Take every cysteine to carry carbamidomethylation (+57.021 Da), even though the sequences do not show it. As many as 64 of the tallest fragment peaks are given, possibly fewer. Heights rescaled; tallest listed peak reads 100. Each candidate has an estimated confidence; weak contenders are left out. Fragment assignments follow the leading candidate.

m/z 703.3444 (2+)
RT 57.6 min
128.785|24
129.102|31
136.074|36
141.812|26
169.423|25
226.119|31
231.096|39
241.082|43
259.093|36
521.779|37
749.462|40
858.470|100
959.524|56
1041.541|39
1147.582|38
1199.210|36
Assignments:
858.470  y8
959.524  y9 +T
1147.582  y11 +ST
259.093  b2 +EE
129.102  y1-H2O
521.779  y10-H2O^2+
241.082  b2-H2O
231.096  a2
Rank 1: EESTTGNANLLEK
Confidence: 90%
Not ruled out: none
Modified residues: none
Formula: C57H96N16O25
Theoretical neutral mass: 1404.6733 Da
Bonds covered: 3 of 12
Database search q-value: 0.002
Taxon: Homo sapiens
Observed mass: 1404.674 Da

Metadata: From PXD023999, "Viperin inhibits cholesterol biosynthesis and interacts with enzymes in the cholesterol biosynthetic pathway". The origin of the sample is Homo sapiens. Conditions of this sample: strain: HEK293T; material: cells; genotype: 3x-FLAG empty vector; treatment: anti-FLAG pull-down; extract: anti-FLAG immunoprecipitation. The digest was prepared with trypsin. Tandem mass spectra were obtained on Orbitrap Fusion by means of HCD fragmentation.